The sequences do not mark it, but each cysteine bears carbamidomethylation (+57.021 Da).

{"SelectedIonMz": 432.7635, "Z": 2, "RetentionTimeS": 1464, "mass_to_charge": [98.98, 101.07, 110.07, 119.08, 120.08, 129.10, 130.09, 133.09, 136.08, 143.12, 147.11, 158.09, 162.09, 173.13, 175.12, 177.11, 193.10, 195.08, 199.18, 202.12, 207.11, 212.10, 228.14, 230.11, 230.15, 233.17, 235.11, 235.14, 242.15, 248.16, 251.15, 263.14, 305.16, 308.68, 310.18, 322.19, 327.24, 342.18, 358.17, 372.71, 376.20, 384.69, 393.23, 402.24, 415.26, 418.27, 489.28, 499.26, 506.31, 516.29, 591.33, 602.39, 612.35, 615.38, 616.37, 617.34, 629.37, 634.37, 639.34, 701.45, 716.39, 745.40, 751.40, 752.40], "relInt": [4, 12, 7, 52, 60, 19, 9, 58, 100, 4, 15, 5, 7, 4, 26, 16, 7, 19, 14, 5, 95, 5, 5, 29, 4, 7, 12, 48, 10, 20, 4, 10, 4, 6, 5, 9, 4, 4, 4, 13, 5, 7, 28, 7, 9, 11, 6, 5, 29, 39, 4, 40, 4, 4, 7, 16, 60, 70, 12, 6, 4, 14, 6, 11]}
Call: YVAIGITK (prob. 99%)
Theoretical neutral mass: 863.5117 Da
Precursor error: +0.9 ppm
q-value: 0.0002
Observed mass: 863.512 Da
Residues whose order the peaks leave open: A3-I4, G5-I6
Annotated peaks:
m/z 136.08: imm Y
m/z 235.14: a2
m/z 602.39: y6
m/z 248.16: y2
m/z 129.10: y1-H2O
m/z 147.11: y1
m/z 418.27: y4
m/z 263.14: b2
m/z 242.15: AIG internal
m/z 130.09: y1-NH3
m/z 701.45: y7
m/z 230.15: y2-H2O

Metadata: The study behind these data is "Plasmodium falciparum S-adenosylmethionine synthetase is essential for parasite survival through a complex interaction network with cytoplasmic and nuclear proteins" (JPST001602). Sample details: organism: Plasmodium falciparum; strain: NF54; extract: streptavidin pull-down of biotinylated proteins; method: nanoLC-MS/MS Orbitrap Exploris 480 DDA positive mode. Proteins were cut into peptides with trypsin. Fragmentation = HCD.